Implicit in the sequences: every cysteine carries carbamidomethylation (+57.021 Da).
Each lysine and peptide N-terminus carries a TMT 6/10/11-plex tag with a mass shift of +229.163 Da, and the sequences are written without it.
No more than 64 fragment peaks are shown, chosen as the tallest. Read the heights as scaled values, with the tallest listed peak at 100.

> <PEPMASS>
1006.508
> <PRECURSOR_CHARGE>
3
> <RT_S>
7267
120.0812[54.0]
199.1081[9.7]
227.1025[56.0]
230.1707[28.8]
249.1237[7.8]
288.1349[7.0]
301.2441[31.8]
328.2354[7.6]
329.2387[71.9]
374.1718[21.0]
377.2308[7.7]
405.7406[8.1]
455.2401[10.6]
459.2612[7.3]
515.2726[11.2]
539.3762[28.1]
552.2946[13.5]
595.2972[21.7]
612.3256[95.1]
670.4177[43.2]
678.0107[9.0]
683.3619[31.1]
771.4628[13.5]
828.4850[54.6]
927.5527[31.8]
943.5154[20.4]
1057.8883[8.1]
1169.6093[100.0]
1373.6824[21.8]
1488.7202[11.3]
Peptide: VPLMTGVTDDDGGFTLPEFIAPPGWR
Conf.: 0.90
Matched intensity: 90% | Bond coverage: 12 of 25 | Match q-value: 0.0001 | Measured neutral mass: 3016.502 Da
Marked peaks:
  1169.6093 y10
  612.3256 y5
  329.2387 b1
  227.1025 int(PE)
  828.4850 b6
  120.0812 imm(F)
  670.4177 b4
  927.5527 b7
  301.2441 a1
  683.3619 y6
  230.1707 cleaved tag
  539.3762 b3
  1373.6824 b11
  595.2972 y5-17
  374.1718 int(PEF)
  943.5154 y8
  771.4628 b5
  515.2726 y4
  199.1081 int(PE-28)
  249.1237 int(FT)
  459.2612 int(FTLP)

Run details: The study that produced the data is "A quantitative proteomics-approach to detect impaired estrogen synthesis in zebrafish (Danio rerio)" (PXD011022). This one is from Danio rerio. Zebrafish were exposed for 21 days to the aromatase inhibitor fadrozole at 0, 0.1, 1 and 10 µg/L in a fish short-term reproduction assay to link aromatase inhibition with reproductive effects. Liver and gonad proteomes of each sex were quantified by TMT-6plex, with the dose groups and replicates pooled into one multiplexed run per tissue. The sample: material: liver; time: 21 days exposure. Enzyme: trypsin. Which instrument? Q Exactive.